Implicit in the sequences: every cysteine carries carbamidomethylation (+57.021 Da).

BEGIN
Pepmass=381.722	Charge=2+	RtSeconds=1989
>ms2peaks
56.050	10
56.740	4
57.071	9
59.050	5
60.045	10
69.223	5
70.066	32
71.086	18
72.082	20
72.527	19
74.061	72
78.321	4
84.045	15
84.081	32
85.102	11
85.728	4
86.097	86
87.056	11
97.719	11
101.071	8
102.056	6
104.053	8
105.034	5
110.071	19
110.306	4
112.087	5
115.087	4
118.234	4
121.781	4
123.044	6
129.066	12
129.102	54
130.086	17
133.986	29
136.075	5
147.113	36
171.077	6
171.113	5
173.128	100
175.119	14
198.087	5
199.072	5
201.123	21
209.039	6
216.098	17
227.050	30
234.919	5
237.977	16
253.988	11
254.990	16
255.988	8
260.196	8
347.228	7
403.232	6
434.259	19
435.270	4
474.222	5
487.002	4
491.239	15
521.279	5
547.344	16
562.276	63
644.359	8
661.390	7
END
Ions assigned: imm S = 60.045, a1 = 74.061, imm K-NH3 = 84.081, imm L/I = 86.097, imm N = 87.056, y1-H2O = 129.102, y1-NH3 = 130.086, y1 = 147.113, b2-H2O = 198.087, b2-NH3 = 199.072, b2 = 216.098, y2 = 260.196, y3 = 347.228, y4 = 434.259, y5 = 547.344, y6-NH3 = 644.359, y6 = 661.390
First choice: TNLSSIK (confidence 0.99)
Modifications: none | Molecular formula: C32H59N9O12 | Explained intensity: 40% | Backbone bonds with an ion: 6 of 6 | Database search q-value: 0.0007 | Species: Drosophila melanogaster | Precursor neutral mass: 761.429 Da | Order taken from the database: none

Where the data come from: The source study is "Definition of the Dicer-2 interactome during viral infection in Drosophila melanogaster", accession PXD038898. Species: Drosophila melanogaster. The study maps in vivo protein partners of Dicer-2 in adult fruit flies by anti-GFP immunoprecipitation and mass spectrometry. Dicer-2 null flies complemented with wild-type, helicase-mutant or RNase III-mutant GFP::Dicer-2 were compared with control lines (wild-type and GFP-expressing) after mock (TRIS) or Drosophila C virus injection, in triplicate. Recorded for this sample: material: whole adult flies; extract: anti-GFP immunoprecipitate. Digested with trypsin. The spectra were recorded on Q Exactive.